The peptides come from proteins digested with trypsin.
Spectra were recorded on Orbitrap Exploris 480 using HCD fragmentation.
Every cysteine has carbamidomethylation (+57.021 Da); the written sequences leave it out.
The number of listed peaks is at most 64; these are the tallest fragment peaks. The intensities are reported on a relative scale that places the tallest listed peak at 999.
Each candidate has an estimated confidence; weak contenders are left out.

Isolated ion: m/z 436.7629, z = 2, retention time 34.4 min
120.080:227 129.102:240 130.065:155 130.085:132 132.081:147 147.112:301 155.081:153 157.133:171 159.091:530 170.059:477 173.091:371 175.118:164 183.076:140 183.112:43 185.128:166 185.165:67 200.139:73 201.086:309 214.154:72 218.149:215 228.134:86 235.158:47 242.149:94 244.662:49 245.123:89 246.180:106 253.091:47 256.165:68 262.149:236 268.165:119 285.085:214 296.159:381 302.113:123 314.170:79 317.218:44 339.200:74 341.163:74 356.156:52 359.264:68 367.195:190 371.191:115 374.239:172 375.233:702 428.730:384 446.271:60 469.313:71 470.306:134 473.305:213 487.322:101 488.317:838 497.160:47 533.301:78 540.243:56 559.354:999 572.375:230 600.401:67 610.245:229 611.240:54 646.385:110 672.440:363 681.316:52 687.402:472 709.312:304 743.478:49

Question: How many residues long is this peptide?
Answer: Residues: 8.

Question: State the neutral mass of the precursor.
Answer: Evaluating 2 × (m/z − 1.00728) gives 871.511 Da.

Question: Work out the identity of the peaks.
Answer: 175.118 = y1 +R, 262.149 = y2 +S, 375.233 = y3 +I, 488.317 = y4 +L, 244.662 = y4^2, 559.354 = y5 +A, 672.440 = y6 +L, 743.478 = y7 +A, 201.086 = b2 +EA, 314.170 = b3 +L, 245.123 = y2-17, 470.306 = y4-18, 183.076 = b2-18, 296.159 = b3-18, 367.195 = b4-18, 173.091 = a2, 157.133 = internal AL-28, 185.128 = internal AL, 256.165 = internal ALA

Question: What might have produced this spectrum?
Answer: EALALISR 99%

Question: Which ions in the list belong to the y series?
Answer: y1, y2, y3, y4, y5, y6 and y7.

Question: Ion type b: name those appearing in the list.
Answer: b2 and b3.